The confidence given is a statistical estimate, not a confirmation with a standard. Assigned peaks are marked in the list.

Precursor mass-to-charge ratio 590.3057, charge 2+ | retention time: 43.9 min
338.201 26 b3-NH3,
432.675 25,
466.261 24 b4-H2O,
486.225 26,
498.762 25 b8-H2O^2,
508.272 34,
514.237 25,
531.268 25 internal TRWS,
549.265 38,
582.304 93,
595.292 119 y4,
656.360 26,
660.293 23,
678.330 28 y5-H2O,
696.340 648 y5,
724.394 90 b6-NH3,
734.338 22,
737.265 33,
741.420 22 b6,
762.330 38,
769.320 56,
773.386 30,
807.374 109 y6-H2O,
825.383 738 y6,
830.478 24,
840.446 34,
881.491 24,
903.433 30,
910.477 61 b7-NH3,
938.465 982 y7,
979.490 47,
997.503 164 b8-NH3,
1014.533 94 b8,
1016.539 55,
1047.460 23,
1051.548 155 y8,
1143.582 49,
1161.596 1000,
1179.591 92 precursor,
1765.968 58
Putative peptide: QLLETRWSF
Estimated confidence: high
Error: -9.8 ppm
Bond coverage: 7 of 8
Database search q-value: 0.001
Taxon: Homo sapiens
Neutral mass: 1178.597 Da
Residues the ladder does not order: W7-S8

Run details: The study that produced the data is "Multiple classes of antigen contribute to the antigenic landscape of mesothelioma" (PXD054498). organism=Homo sapiens. Conditions of this sample: material: pleural effusion cells; clinical group: epithelioid malignant pleural mesothelioma; extract: HLA class I peptides (W6/32 immunoprecipitation). The peptides were analyzed without enzymatic digestion. MS/MS acquired on Bruker Daltonics timsTOF series.